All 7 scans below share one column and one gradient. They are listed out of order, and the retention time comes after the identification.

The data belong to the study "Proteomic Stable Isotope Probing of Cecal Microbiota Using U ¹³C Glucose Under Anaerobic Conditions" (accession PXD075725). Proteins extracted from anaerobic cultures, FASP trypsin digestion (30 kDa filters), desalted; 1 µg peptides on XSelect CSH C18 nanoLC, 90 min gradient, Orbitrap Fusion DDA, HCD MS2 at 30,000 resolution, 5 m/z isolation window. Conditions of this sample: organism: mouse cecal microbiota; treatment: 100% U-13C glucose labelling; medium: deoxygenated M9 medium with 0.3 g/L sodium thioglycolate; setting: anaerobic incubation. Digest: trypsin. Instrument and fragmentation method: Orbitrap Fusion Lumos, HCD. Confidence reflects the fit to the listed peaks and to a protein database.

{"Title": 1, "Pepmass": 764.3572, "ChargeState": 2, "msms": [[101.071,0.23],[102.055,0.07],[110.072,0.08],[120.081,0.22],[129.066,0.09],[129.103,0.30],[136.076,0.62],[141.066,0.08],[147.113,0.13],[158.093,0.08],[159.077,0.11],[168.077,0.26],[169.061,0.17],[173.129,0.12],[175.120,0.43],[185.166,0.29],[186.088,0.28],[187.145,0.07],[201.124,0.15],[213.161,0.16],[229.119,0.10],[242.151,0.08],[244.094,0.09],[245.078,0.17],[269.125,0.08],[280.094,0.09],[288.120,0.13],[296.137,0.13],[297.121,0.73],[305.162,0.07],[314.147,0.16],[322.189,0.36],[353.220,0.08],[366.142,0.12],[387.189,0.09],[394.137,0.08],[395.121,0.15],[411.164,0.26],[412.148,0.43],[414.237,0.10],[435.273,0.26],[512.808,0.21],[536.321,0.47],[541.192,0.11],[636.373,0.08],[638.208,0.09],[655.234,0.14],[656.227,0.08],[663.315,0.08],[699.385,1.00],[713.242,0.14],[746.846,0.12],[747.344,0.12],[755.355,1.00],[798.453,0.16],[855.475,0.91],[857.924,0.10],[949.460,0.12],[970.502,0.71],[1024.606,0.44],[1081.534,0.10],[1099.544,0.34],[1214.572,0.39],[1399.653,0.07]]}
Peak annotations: {"y1": 175.120, "y2": 322.189, "y3": 435.273, "y4": 536.321, "y5": 699.385, "y6": 798.453, "y7": 855.475, "y8": 970.502, "y9": 1099.544, "y10": 1214.572, "y12": 1399.653, "b2": 186.088, "b3": 314.147, "y2-NH3": 305.162, "y9-H2O": 1081.534, "b2-H2O": 168.077, "b2-NH3": 169.061, "b3-H2O": 296.137, "b3-NH3": 297.121, "b4-H2O": 411.164, "b4-NH3": 412.148, "b5-NH3": 541.192, "b6-H2O": 655.234, "b7-NH3": 713.242, "a1": 101.071, "a2": 158.093, "prec-H2O++": 755.355, "int(QD)": 244.094, "int(DE)": 245.078, "Imm-E": 102.055, "Imm-F": 120.081, "Imm-Y": 136.076}
Candidates: {"QGQDEDGVYTLFR": "99%"}
Retention time: 52.3 min

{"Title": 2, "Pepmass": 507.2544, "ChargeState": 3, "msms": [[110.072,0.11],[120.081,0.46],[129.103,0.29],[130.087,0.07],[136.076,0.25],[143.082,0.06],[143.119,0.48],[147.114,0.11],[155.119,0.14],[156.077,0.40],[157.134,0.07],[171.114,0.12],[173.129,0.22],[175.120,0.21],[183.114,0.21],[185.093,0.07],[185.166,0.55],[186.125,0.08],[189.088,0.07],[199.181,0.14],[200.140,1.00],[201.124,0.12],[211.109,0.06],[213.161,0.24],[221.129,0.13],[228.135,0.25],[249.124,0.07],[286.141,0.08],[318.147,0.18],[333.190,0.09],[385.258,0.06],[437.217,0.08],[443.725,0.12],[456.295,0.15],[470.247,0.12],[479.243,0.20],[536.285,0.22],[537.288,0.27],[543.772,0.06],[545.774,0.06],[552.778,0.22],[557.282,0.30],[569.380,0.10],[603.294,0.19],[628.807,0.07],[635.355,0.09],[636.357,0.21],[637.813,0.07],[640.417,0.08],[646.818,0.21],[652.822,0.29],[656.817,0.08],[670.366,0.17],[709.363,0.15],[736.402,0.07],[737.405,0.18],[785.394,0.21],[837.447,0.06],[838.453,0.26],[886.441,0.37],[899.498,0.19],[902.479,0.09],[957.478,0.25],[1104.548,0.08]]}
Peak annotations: {"y1": 175.120, "y3": 333.190, "y4": 470.247, "y5": 557.282, "y6": 670.366, "y7": 785.394, "y8": 886.441, "y8++": 443.725, "y9": 957.478, "y9++": 479.243, "y10": 1104.548, "y10++": 552.778, "y12++": 646.818, "b2": 228.135, "b12++": 637.813, "y10-H2O++": 543.772, "b2-NH3": 211.109, "b12-H2O++": 628.807, "a2": 200.140, "int(LS-CO)": 173.129, "int(LS-H2O)": 183.114, "int(ST)": 189.088, "int(LS)": 201.124, "int(TF-CO)": 221.129, "int(TF)": 249.124, "Imm-H": 110.072, "Imm-F": 120.081}
Candidates: {"NLSTFATDISHSAR": "99%"}
Retention time: 37.5 min

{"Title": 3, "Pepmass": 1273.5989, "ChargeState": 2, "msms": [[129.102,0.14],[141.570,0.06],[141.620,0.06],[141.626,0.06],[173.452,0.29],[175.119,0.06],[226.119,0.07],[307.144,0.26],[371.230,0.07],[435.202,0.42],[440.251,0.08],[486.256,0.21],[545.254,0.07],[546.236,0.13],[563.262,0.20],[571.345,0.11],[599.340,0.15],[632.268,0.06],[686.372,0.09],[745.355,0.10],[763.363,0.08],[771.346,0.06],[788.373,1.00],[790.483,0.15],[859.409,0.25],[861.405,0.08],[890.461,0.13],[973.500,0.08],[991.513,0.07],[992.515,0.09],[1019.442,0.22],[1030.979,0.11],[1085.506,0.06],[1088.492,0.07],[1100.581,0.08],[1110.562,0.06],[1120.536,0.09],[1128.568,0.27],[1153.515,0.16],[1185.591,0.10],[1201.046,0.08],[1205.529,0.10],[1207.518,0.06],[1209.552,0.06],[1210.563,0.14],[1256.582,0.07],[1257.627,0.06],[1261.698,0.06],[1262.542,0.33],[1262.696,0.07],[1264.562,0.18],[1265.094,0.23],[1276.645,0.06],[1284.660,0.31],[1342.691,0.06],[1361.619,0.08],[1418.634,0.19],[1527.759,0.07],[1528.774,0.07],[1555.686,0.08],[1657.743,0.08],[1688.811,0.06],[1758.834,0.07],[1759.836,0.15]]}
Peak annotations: {"y2": 307.144, "y4": 435.202, "y5": 563.262, "y7": 788.373, "y8": 859.409, "y9": 1019.442, "y10": 1205.529, "y11": 1262.542, "y12": 1361.619, "y13": 1418.634, "y14": 1555.686, "y19++": 1030.979, "y20++": 1088.492, "y22++": 1209.552, "b3": 371.230, "b4": 486.256, "b5": 599.340, "b6": 686.372, "b8": 890.461, "b9": 991.513, "b10": 1128.568, "b11": 1185.591, "b12": 1284.660, "b14": 1527.759, "b16": 1758.834, "b21++": 1120.536, "y1-H2O": 129.102, "y5-NH3": 546.236, "y7-NH3": 771.346, "y22-NH3++": 1201.046, "b9-H2O": 973.500, "b10-H2O": 1110.562, "a5": 571.345, "a10": 1100.581, "prec-NH3++": 1265.094, "int(PQ)": 226.119, "b14 M+1": 1528.774}
Candidates: {"KIEDISGFTHGVGWC[+57.0215]APQQGAC[+57.0215]K": "99%"}
Retention time: 45.7 min

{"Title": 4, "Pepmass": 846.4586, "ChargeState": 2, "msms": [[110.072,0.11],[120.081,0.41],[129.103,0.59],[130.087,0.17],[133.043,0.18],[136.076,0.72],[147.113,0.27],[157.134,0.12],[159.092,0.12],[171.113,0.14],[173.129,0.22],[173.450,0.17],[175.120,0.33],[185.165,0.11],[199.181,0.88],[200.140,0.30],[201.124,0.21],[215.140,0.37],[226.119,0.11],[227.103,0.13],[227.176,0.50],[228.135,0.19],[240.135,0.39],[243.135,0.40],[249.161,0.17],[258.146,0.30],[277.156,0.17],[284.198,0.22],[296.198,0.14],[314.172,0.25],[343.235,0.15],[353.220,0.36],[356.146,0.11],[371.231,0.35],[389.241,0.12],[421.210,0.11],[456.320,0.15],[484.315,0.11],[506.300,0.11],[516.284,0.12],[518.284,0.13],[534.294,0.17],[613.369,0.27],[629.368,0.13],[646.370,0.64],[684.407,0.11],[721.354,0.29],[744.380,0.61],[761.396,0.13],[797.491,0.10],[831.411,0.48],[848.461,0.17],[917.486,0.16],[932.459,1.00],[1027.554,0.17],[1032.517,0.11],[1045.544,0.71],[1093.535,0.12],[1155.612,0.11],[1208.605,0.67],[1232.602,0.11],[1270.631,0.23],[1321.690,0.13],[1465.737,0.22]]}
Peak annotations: {"y1": 147.113, "y3": 389.241, "y4": 518.284, "y6": 744.380, "y7": 831.411, "y8": 932.459, "y9": 1045.544, "y10": 1208.605, "y11": 1321.690, "y13": 1465.737, "b2": 227.176, "b3": 284.198, "b4": 371.231, "b5": 484.315, "y1-H2O": 129.103, "y1-NH3": 130.087, "y2-H2O": 258.146, "b4-H2O": 353.220, "b6-H2O": 629.368, "a2": 199.181, "a4": 343.235, "a5": 456.320, "int(LG)": 171.113, "int(SL-CO)": 173.129, "int(SL)": 201.124, "int(IT)": 215.140, "int(PE)": 227.103, "int(EL)": 243.135, "int(LY-CO)": 249.161, "int(LY)": 277.156, "int(PEE)": 356.146, "int(GSLY)": 421.210, "Imm-Y": 136.076}
Candidates: {"LLGSLYITSPEELEK": "99%"}
Retention time: 64.5 min

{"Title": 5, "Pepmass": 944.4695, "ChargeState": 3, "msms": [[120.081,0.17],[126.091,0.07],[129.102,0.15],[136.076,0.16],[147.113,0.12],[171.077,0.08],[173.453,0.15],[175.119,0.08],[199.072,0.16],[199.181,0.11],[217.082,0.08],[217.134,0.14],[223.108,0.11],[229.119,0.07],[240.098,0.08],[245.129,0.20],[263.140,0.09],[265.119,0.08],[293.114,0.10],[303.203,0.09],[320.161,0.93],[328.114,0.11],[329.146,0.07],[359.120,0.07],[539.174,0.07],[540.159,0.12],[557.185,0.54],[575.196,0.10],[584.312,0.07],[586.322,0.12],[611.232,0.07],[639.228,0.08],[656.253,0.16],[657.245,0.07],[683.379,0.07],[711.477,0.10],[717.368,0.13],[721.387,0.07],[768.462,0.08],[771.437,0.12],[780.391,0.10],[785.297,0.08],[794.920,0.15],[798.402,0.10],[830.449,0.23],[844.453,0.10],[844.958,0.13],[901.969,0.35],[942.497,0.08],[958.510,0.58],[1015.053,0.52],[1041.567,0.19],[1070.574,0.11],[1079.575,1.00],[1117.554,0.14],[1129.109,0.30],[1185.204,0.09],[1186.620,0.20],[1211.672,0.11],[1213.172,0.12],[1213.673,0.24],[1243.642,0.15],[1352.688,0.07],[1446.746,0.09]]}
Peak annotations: {"y1": 147.113, "y3": 303.203, "y6": 586.322, "y8": 771.437, "y11": 1041.567, "y13": 1211.672, "y15++": 721.387, "y16++": 794.920, "y17++": 844.453, "y18++": 901.969, "y19++": 958.510, "y20++": 1015.053, "y21++": 1079.575, "y22++": 1129.109, "y23++": 1186.620, "y24++": 1243.642, "b2": 217.082, "b5": 575.196, "y1-H2O": 129.102, "y21-H2O++": 1070.574, "b2-H2O": 199.072, "b3-H2O": 328.114, "b5-H2O": 557.185, "b6-H2O": 656.253, "b7-H2O": 785.297, "int(VE)": 229.119, "int(NDV)": 329.146, "int(END)": 359.120, "Imm-F": 120.081, "y17++ M+1": 844.958}
Candidates: {"ESENDVEILDVFTEGLGNVGKGPEGVK": "99%"}
Retention time: 76.9 min

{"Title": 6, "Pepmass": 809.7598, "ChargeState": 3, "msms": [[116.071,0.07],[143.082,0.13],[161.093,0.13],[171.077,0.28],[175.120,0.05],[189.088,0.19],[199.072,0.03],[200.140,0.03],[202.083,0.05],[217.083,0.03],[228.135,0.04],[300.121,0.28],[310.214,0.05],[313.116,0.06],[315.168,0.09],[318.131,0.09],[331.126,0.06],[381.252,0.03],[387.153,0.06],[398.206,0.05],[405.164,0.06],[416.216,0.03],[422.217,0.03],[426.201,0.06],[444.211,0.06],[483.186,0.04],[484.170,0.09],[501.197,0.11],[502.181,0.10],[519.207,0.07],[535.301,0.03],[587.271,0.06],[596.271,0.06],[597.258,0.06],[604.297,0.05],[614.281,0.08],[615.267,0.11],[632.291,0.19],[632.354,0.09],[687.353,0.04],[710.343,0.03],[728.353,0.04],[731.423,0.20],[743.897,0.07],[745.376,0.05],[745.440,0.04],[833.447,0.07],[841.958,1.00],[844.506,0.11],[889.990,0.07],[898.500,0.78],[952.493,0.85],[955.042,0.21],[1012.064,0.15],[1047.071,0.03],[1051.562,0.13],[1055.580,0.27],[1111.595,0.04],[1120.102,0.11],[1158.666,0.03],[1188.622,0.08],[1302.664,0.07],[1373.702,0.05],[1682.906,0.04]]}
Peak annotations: {"y1": 175.120, "y8": 952.493, "y9": 1051.562, "y10": 1188.622, "y11": 1302.664, "y12": 1373.702, "y12++": 687.353, "y13++": 743.897, "y15": 1682.906, "y15++": 841.958, "y16++": 898.500, "y17++": 955.042, "y18++": 1012.064, "y19++": 1055.580, "y20++": 1120.102, "b2": 189.088, "b3": 318.131, "b4": 405.164, "b5": 519.207, "b6": 632.291, "b7": 745.376, "y15-NH3++": 833.447, "y16-NH3++": 889.990, "y19-NH3++": 1047.071, "y20-NH3++": 1111.595, "b2-H2O": 171.077, "b3-H2O": 300.121, "b4-H2O": 387.153, "b5-H2O": 501.197, "b5-NH3": 502.181, "b6-H2O": 614.281, "b6-NH3": 615.267, "b7-NH3": 728.353, "a2": 161.093, "a6": 604.297, "int(ES-H2O)": 199.072, "int(NI-CO)": 200.140, "int(SN)": 202.083, "int(ES)": 217.083, "int(NI)": 228.135, "int(LPV)": 310.214, "int(ESN-H2O)": 313.116, "int(SNI)": 315.168, "int(ESN)": 331.126, "int(PVLA)": 381.252, "int(ANHV)": 422.217, "int(ESNI)": 444.211, "int(PVLANH)": 632.354}
Candidates: {"STESNILPVLANHVPGFFVTER": "99%"}
Retention time: 75.4 min

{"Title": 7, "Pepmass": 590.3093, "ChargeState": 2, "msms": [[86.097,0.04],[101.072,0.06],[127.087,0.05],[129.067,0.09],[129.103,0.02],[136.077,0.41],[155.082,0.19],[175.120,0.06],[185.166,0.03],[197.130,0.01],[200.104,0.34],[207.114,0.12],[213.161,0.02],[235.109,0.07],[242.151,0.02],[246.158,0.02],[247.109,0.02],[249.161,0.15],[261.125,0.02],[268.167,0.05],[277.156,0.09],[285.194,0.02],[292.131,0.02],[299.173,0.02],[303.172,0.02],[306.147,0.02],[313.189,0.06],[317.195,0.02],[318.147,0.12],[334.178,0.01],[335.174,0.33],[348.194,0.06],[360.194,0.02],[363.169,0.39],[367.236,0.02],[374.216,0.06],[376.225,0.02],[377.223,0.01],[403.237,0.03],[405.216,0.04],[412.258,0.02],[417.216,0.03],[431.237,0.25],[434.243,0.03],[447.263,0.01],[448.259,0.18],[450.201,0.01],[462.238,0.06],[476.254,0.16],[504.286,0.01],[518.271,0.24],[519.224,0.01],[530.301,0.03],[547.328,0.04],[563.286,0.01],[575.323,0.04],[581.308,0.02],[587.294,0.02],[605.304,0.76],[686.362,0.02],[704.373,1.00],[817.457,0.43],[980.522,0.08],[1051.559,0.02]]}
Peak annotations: {"y1": 175.120, "y2": 246.158, "y3": 317.195, "y4": 374.216, "y5": 431.237, "y6": 518.271, "y7": 605.304, "y8": 704.373, "y9": 817.457, "y10": 980.522, "y11": 1051.559, "b2": 129.067, "b3": 200.104, "b4": 363.169, "b5": 476.254, "b6": 575.323, "y7-H2O": 587.294, "y8-H2O": 686.362, "a2": 101.072, "a4": 335.174, "a5": 448.259, "a6": 547.328, "prec-H2O++": 581.308, "int(IV-CO)": 185.166, "int(AY-CO)": 207.114, "int(IV)": 213.161, "int(AY)": 235.109, "int(YI-CO)": 249.161, "int(YI)": 277.156, "int(AAY)": 306.147, "int(AYI)": 348.194, "int(YIV)": 376.225, "int(AYIV)": 447.263, "Imm-L/I": 86.097, "Imm-Y": 136.077}
Candidates: {"GAAYIVSSGGAAR": "99%"}
Retention time: 15.4 min